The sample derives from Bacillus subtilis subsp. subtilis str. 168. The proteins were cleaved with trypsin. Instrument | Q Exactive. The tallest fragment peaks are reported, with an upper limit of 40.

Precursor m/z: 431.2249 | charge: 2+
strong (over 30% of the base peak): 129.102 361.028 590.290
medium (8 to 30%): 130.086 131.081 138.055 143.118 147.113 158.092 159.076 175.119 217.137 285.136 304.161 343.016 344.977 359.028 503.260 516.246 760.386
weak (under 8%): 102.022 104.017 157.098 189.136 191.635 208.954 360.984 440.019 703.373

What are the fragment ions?
a2 (131.081), y1-NH3 (158.092), b2 (159.076), y1 (175.119), y2 (304.161), y4 (503.260), y5 (590.290), y6 (703.373)

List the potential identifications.
- TGISAQER (99%)

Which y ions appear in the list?
y1, y2, y4, y5 and y6.

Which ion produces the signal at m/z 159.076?
The m/z 159.076 peak is b2, meaning the first 2 residues (TG), charge 1+.